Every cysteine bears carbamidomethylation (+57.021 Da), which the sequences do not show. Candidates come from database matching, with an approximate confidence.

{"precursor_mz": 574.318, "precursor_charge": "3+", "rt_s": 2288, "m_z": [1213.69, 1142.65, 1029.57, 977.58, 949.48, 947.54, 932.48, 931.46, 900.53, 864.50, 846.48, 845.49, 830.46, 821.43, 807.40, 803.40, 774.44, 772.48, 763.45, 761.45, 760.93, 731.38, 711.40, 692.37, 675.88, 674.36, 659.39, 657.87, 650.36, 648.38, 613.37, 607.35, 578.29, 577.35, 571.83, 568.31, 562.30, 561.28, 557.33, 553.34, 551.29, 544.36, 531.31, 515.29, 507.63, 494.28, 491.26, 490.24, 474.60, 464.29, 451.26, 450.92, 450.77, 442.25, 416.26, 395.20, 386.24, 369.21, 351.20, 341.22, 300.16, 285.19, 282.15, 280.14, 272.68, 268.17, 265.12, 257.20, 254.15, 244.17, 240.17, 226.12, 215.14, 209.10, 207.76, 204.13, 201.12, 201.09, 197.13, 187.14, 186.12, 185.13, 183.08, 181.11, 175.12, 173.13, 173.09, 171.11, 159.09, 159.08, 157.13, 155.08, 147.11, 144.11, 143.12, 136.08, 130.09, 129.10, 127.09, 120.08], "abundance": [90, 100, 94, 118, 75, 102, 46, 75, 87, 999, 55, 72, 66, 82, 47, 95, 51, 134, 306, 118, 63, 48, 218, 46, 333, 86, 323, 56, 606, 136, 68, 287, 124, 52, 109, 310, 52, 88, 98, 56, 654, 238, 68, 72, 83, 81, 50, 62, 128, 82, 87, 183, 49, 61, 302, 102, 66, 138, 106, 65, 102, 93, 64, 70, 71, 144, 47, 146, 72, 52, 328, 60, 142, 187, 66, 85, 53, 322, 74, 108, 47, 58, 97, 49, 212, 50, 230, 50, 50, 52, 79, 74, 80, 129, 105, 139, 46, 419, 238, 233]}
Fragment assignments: 175.12: y_1 +R, 416.26: y_4 +GAL, 544.36: y_5 +K, 272.68: y_5++, 659.39: y_6 +D, 772.48: y_7 +L, 900.53: y_8 +Q, 450.77: y_8++, 1029.57: y_9 +E, 515.29: y_9++, 1142.65: y_10 +I, 571.83: y_10++, 1213.69: y_11 +A, 607.35: y_11++, 675.88: y_12++ +H, 711.40: y_13++ +A, 474.60: y_13+++, 760.93: y_14++ +V, 507.63: y_14+++, 531.31: y_15+++ +A, 201.09: b_2 +EA, 300.16: b_3 +V, 692.37: b_7, 949.48: b_9 +EQ, 442.25: y_8-NH3++, 183.08: b_2-H2O, 282.15: b_3-H2O, 490.24: b_5-H2O, 561.28: b_6-H2O, 674.36: b_7-H2O, 803.40: b_8-H2O, 931.46: b_9-H2O, 173.09: a_2, 568.31: p-H2O+++, 280.14: internal-AHA
Proposed peptide: EAVAHAIEQLDKGALR [high]
Modified residues: none; Molecular formula: C74H125N23O24; Monoisotopic mass: 1719.9268 Da; Intensity explained: 36%; Cleavages seen: 13 of 15; Neutral mass: 1719.932 Da; Order not fixed by the main ion series: G13-L15

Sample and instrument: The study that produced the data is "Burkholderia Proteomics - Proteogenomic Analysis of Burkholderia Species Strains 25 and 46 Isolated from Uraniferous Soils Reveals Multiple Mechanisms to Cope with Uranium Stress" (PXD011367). The biological material was derived from Burkholderia sp. H5.7(2011). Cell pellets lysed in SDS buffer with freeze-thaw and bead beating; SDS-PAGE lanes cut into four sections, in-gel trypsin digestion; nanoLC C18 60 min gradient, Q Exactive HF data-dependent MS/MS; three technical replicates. Sample details: strain: SRS-46; genome: SAMN08567954; material: cells; treatment: untreated (no uranium); dose: 0 µM uranium; time: 1 day; medium: 4 M medium with 0.04% yeast extract. The proteins were cleaved with trypsin.